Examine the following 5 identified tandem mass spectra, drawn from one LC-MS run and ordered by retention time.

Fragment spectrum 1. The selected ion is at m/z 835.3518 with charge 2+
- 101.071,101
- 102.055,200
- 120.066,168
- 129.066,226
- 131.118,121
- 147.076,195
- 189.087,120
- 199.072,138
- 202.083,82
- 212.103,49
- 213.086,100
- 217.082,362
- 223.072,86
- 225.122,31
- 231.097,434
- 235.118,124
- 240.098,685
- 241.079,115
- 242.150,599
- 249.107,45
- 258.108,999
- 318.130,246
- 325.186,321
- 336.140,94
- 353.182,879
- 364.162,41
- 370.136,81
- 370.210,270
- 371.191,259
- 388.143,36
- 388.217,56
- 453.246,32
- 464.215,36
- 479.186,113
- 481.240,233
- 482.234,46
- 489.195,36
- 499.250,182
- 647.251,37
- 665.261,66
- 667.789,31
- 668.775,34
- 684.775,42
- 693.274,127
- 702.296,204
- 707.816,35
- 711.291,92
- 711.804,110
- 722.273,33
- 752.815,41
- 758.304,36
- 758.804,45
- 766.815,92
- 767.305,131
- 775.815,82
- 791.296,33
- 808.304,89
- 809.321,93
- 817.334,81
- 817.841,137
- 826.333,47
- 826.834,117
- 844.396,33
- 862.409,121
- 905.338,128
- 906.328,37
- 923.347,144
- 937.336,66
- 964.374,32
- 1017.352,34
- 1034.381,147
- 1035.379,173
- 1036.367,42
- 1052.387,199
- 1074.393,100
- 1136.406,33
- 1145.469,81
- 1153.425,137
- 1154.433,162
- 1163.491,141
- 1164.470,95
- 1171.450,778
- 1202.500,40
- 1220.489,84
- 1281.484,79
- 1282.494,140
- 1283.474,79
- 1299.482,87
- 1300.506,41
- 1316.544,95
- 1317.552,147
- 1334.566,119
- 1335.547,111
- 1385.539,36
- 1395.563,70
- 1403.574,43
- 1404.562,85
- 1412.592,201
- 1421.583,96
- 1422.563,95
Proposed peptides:
  EQLQPHEN(deam)GEGNSET: 99%
Mods: deamidation on N8
Matched intensity: 73%
Order not fixed by the main ion series: E1-Q2, G9-E10, G11-N12
Fragment ions: immonium Q = 101.071 | a(1) = 102.055 | y(1) = 120.066 | internal SE-28 = 189.087 | internal SE-18 = 199.072 | internal NS = 202.083 | internal SE = 217.082 | y(2)-18 = 231.097 | internal PH = 235.118 | b(2)-18 = 240.098 | b(2)-17 = 241.079 | internal QL = 242.150 | y(2) = 249.107 | b(2) = 258.108 | y(3)-18 = 318.130 | y(3) = 336.140 | b(3)-18 = 353.182 | internal PHE = 364.162 | internal QLQ = 370.210 | b(3) = 371.191 | internal PHEN(deam) = 479.186 | b(4)-18 = 481.240 | b(4)-17 = 482.234 | y(5)-18 = 489.195 | b(4) = 499.250 | b(12)^2 = 667.789 | y(7) = 693.274 | b(13)-18^2 = 702.296 | b(13)^2 = 711.291 | b(14)-18^2 = 766.815 | b(14)-17^2 = 767.305 | b(14)^2 = 775.815 | y(8) = 808.304 | prec-18^2 = 826.333 | prec-17^2 = 826.834 | b(7)-18 = 844.396 | b(7) = 862.409 | y(9) = 937.336 | y(10) = 1074.393 | b(10)-18 = 1145.469 | y(11)-18 = 1153.425 | y(11)-17 = 1154.433 | b(10) = 1163.491 | y(11) = 1171.450 | b(11)-18 = 1202.500 | y(12)-18 = 1281.484 | y(12)-17 = 1282.494 | b(12)-18 = 1316.544 | b(12)-17 = 1317.552 | b(12) = 1334.566 | y(13)-17 = 1395.563 | b(13)-18 = 1403.574 | b(13)-17 = 1404.562 | y(13) = 1412.592 | b(13) = 1421.583

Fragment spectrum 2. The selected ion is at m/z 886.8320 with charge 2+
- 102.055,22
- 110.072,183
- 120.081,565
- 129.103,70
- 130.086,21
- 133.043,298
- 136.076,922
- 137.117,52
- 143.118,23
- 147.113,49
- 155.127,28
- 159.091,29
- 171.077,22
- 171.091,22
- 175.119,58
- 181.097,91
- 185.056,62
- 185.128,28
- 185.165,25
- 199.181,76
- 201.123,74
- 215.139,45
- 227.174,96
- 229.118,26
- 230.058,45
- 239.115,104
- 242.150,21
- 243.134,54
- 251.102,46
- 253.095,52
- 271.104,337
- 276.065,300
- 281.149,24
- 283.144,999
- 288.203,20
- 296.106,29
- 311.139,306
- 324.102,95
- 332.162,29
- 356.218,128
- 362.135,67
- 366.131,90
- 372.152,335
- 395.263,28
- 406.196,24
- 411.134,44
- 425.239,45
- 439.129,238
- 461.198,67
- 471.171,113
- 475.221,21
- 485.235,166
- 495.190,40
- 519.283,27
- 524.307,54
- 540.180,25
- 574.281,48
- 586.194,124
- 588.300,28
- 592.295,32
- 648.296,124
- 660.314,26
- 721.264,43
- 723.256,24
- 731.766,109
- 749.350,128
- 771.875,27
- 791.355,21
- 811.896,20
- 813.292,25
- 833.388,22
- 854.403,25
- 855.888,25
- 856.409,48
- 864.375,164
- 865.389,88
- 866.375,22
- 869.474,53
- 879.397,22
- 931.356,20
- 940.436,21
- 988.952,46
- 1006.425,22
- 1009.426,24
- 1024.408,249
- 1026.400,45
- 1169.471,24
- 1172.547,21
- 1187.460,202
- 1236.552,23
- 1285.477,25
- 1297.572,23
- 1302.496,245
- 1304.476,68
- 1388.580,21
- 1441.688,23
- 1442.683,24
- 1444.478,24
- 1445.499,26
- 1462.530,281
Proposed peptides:
  FYC(cam)DYC(cam)DTYLTHD: 99%
Mods: carbamidomethylation on C3 and carbamidomethylation on C6
Matched intensity: 71%
Order not fixed by the main ion series: H12-D13
Fragment ions: immonium H = 110.072 | immonium F = 120.081 | immonium C(cam) = 133.043 | immonium Y = 136.076 | internal LT = 215.139 | internal TH = 239.115 | y(2)-18 = 253.095 | y(2) = 271.104 | internal C(cam)D = 276.065 | a(2) = 283.144 | internal YC(cam)-28 = 296.106 | b(2) = 311.139 | internal YC(cam) = 324.102 | y(3) = 372.152 | internal YC(cam)D = 439.129 | b(3) = 471.171 | y(4) = 485.235 | b(4) = 586.194 | y(5) = 648.296 | y(11)^2 = 731.766 | y(6) = 749.350 | y(12)^2 = 813.292 | y(7) = 864.375 | y(8) = 1024.408 | y(9)-18 = 1169.471 | y(9) = 1187.460 | y(10) = 1302.496 | y(11) = 1462.530

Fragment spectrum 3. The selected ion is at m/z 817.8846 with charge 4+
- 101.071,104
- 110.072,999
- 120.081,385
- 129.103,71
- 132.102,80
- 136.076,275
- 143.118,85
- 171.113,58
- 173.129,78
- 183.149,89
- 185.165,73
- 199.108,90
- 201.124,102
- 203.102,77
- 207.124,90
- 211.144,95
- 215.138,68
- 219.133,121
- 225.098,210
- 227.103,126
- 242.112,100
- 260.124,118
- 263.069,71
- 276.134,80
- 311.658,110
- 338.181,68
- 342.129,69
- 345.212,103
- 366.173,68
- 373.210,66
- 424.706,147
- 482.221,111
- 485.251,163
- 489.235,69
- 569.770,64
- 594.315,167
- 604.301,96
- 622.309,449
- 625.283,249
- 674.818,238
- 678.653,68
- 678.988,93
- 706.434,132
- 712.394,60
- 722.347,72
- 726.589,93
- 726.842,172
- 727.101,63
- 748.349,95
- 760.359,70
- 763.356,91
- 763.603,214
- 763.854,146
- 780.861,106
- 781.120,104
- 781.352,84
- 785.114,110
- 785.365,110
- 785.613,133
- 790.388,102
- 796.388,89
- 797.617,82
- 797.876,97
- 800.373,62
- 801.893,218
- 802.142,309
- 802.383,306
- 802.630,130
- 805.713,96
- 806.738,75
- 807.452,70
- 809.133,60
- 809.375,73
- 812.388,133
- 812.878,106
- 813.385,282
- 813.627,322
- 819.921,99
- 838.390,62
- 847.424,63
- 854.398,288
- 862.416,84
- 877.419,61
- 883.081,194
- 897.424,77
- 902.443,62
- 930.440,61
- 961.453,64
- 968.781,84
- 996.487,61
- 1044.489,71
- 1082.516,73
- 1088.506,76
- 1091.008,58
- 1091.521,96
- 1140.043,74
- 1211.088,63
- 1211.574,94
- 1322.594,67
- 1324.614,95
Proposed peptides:
  HSLFHPEDTGQVFQVSHSFPHPLYDM(ox)SL: 99%
Mods: oxidation on M26
Matched intensity: 53%
Order not fixed by the main ion series: P6-E7, T9-Q11, V15-H17, P20-H21, P22-D25
Fragment ions: immonium Q = 101.071 | immonium H = 110.072 | immonium F = 120.081 | y(1) = 132.102 | immonium Y = 136.076 | internal PL-28 = 183.149 | internal PE-28 = 199.108 | y(2)-18 = 201.124 | internal PL = 211.144 | y(2) = 219.133 | b(2) = 225.098 | internal PE = 227.103 | internal DM(ox) = 263.069 | internal FQ = 276.134 | b(5)^2 = 311.658 | b(3) = 338.181 | internal PED = 342.129 | y(3) = 366.173 | b(7)^2 = 424.706 | b(8)^2 = 482.221 | b(4) = 485.251 | internal PLYD = 489.235 | a(5) = 594.315 | b(5)-18 = 604.301 | b(5) = 622.309 | b(11)^2 = 625.283 | b(12)^2 = 674.818 | b(18)^3 = 678.653 | b(18)^3 isotope = 678.988 | b(13)^2 = 748.349 | b(21)^3 = 805.713 | b(14)^2 = 812.388 | prec-18^4 = 813.385 | prec-17^4 = 813.627 | y(7) = 854.398 | y(23)^3 = 883.081 | y(27)^3 = 1044.489 | y(9) = 1088.506 | b(19)^2 = 1091.008 | y(11) = 1322.594

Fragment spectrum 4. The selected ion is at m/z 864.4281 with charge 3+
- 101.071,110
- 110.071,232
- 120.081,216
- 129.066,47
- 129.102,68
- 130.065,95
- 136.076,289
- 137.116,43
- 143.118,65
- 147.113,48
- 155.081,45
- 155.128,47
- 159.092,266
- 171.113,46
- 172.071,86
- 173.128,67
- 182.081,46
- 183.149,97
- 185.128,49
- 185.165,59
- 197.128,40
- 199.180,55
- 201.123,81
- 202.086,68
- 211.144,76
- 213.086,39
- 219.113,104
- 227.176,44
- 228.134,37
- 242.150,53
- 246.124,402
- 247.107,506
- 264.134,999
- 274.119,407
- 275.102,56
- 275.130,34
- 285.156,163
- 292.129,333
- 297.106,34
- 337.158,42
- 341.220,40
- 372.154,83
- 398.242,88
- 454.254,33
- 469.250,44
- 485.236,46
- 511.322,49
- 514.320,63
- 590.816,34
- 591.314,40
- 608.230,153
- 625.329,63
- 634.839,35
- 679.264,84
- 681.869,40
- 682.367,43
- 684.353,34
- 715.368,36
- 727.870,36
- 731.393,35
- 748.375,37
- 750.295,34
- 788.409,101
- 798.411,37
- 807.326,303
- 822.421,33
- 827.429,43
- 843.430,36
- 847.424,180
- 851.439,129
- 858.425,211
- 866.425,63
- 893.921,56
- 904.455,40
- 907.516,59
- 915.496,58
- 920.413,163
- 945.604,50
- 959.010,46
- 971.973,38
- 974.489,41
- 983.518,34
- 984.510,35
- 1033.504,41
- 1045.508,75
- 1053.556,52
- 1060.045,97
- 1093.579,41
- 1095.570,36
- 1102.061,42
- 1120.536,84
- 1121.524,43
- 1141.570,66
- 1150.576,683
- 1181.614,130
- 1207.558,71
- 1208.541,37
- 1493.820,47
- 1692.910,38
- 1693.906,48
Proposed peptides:
  QYPLFRPPAQWSSLLGAAHSSDY: 99%
Mods: none
Matched intensity: 63%
Order not fixed by the main ion series: Q1-Y2, P7-W11, H19-S21
Fragment ions: a(1) = 101.071 | immonium H = 110.071 | immonium F = 120.081 | internal GA = 129.066 | immonium Y = 136.076 | internal LG-28 = 143.118 | immonium W = 159.092 | internal LG = 171.113 | internal SL-28 = 173.128 | y(1) = 182.081 | internal PL-28 = 183.149 | internal LL-28 = 199.180 | internal SL = 201.123 | internal PL = 211.144 | internal LL = 227.176 | internal LGA = 242.150 | a(2) = 264.134 | b(2)-18 = 274.119 | b(2)-17 = 275.102 | b(2) = 292.129 | y(2) = 297.106 | b(3)-17 = 372.154 | b(4)-17 = 485.236 | b(10)-18^2 = 590.816 | b(10)-17^2 = 591.314 | y(5) = 608.230 | y(6) = 679.264 | b(11)-17^2 = 684.353 | b(12)-17^2 = 727.870 | y(7) = 750.295 | b(6)-17 = 788.409 | y(8) = 807.326 | b(14)-18^2 = 827.429 | prec-18^3 = 858.425 | y(17)^2 = 893.921 | y(9) = 920.413 | y(18)^2 = 971.973 | b(18)-18^2 = 983.518 | y(10) = 1033.504 | y(19)^2 = 1045.508 | b(9)-17 = 1053.556 | b(20)-18^2 = 1095.570 | y(20)^2 = 1102.061 | y(11) = 1120.536 | y(21)-18^2 = 1141.570 | y(21)^2 = 1150.576 | b(10)-17 = 1181.614 | y(12) = 1207.558

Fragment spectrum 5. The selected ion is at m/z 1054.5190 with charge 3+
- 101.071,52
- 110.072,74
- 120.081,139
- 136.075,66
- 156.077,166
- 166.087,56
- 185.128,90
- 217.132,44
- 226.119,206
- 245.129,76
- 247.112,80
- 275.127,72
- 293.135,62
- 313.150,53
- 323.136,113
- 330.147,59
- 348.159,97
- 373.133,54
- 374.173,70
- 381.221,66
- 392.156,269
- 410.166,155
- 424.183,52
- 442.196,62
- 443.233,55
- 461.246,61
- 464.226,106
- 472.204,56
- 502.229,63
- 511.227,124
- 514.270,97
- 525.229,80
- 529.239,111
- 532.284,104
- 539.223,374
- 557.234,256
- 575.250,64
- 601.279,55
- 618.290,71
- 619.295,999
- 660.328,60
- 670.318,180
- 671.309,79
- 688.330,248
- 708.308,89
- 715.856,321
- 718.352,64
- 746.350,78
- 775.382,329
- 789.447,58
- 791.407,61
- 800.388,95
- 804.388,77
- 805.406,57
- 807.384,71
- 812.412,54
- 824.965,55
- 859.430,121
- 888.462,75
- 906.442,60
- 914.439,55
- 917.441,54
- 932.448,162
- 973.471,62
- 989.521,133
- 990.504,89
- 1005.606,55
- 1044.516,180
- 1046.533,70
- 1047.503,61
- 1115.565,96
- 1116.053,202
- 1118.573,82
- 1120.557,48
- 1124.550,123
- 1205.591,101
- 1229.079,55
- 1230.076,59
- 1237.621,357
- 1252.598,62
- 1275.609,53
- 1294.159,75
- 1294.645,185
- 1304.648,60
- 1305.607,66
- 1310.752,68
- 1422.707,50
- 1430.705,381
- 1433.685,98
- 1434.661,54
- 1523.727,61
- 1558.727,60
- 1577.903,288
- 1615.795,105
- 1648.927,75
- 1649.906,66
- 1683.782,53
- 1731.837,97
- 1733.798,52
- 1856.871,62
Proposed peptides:
  EPNSFLPFPFEQLGGAPQSETLGVPSAAHH: 99%
Mods: none
Matched intensity: 55%
Order not fixed by the main ion series: E1-F5, P7-F8, P9-E11, G14-A16, P17-Q18, P25-A28
Fragment ions: immonium Q = 101.071 | immonium H = 110.072 | immonium F = 120.081 | y(1) = 156.077 | internal PF-28 = 217.132 | internal PQ = 226.119 | internal PF = 245.129 | y(2)-18 = 275.127 | y(2) = 293.135 | a(3) = 313.150 | b(3)-18 = 323.136 | internal PFE = 374.173 | b(4)-18 = 410.166 | internal PQSE = 442.196 | internal PSAAH = 464.226 | internal PFEQ = 502.229 | b(5)-18 = 557.234 | b(5) = 575.250 | y(6)-18 = 601.279 | internal PFPFE = 618.290 | y(6) = 619.295 | b(6)-18 = 670.318 | b(6)-17 = 671.309 | b(6) = 688.330 | y(14)^2 = 715.856 | y(7) = 718.352 | internal PFPFEQ = 746.350 | y(8) = 775.382 | y(9) = 888.462 | b(8)-18 = 914.439 | b(8) = 932.448 | y(10) = 989.521 | y(22)^2 = 1115.565 | y(11) = 1118.573 | y(12) = 1205.591 | y(24)-17^2 = 1229.079 | y(24)^2 = 1237.621 | y(25)^2 = 1294.159 | b(11) = 1305.607 | y(14) = 1430.705 | b(12) = 1433.685 | y(17) = 1615.795 | b(16) = 1731.837

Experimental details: Sampled organism(s): Homo sapiens. Fragmentation mode: HCD.